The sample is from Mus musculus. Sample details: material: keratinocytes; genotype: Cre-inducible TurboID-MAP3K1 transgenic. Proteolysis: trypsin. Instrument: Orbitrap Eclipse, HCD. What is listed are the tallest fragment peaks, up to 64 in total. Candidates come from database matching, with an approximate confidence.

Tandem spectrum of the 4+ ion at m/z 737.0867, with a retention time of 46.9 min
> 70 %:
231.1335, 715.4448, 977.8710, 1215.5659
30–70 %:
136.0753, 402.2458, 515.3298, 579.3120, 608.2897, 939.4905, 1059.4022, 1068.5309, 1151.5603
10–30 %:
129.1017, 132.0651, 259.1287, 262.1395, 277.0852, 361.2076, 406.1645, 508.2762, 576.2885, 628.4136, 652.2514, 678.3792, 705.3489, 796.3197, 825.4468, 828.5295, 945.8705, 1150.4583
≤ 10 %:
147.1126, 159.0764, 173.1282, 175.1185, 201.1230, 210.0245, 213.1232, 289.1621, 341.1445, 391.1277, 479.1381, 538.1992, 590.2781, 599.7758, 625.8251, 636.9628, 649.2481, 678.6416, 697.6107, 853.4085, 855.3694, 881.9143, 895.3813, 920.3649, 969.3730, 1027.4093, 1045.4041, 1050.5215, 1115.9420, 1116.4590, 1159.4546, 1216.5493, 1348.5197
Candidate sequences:
1. (+57.02)-C(+57.02)C(+57.02)TKPESERM(+15.99)PC(+57.02)TEDYLSLILNR (30%)
Fragment matches: {"136.0753": "immonium Y", "175.1185": "y1", "289.1621": "y2", "391.1277": "C(+57.02)TE internal", "402.2458": "y3", "479.1381": "b3", "515.3298": "y4", "628.4136": "y5", "652.2514": "b15+++", "715.4448": "y6", "828.5295": "y7", "920.3649": "b7", "977.8710": "b15++", "1059.4022": "b16++", "1115.9420": "b17++", "1150.4583": "b18-H2O++", "1159.4546": "b18++"}